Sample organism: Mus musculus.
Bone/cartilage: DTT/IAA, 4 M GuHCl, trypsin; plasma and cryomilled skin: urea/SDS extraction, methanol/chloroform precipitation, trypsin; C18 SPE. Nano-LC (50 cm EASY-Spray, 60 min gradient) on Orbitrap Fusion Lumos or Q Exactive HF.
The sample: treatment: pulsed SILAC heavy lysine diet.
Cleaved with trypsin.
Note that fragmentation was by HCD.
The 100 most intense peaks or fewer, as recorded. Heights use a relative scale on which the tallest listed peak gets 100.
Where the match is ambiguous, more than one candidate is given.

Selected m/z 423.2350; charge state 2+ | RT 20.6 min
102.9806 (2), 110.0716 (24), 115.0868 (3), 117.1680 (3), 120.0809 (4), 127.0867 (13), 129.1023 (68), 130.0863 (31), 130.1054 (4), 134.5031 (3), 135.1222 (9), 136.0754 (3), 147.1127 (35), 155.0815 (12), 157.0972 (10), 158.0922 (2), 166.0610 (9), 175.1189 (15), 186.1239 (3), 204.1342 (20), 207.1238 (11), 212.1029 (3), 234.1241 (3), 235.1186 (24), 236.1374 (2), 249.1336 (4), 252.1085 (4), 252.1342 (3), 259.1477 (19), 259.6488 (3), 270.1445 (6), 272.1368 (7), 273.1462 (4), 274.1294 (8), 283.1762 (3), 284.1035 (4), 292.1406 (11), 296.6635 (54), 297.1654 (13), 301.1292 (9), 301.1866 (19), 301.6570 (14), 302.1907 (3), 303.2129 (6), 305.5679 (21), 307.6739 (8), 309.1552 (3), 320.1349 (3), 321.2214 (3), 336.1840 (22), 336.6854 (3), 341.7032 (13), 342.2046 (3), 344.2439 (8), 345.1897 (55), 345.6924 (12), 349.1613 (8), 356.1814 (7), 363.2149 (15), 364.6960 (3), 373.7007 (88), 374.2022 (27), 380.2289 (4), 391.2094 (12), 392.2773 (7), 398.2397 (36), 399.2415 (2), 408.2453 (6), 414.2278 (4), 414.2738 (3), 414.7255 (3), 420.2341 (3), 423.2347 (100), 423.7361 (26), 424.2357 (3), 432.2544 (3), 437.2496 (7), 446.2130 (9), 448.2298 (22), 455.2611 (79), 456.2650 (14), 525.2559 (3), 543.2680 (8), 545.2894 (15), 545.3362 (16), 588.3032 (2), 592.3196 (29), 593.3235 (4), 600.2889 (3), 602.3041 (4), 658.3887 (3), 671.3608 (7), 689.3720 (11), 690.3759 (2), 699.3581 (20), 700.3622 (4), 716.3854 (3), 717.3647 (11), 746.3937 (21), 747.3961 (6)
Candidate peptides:
1) VGPHGPPGK [high, 99%]
Modified residues: none | Molecular formula: C38H60N12O10 | Theoretical neutral mass: 844.4555 Da | Explained intensity: 75% | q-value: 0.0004 | Precursor neutral mass: 844.455 Da | Termini: one end was not made by the enzyme
Assignments:
147.1127,y1 +K
204.1342,y2 +G
301.1866,y3 +P
398.2397,y4 +P
455.2611,y5 +G
592.3196,y6 +H
296.6635,y6++
689.3720,y7 +P
345.1897,y7++
746.3937,y8 +G
373.7007,y8++
157.0972,b2 +VG
391.2094,b4 +PH
448.2298,b5 +G
273.1462,b6++ +P
699.3581,b8 +PG
130.0863,y1-NH3
186.1239,y2-H2O
283.1762,y3-H2O
380.2289,y4-H2O
236.1374,b3-H2O
129.1023,a2
363.2149,a4
420.2341,a5
671.3608,a8
414.2278,precursor-H2O++
423.2347,precursor++
127.0867,internal-GP-CO
155.0815,internal-GP
207.1238,internal-PH-CO
235.1186,internal-PH
252.1342,internal-GPP
292.1406,internal-GPH
309.1552,internal-GPPG
349.1613,internal-GPHG
543.2680,internal-PHGPPG
110.0716,H immonium
130.1054,a2 13C
297.1654,y6++ 13C
302.1907,y3 13C
345.6924,y7++ 13C
374.2022,y8++ 13C
399.2415,y4 13C
414.7255,precursor-H2O++ 13C
423.7361,precursor++ 13C
424.2357,precursor++ 13C2
456.2650,y5 13C
593.3235,y6 13C
690.3759,y7 13C
700.3622,b8 13C
747.3961,y8 13C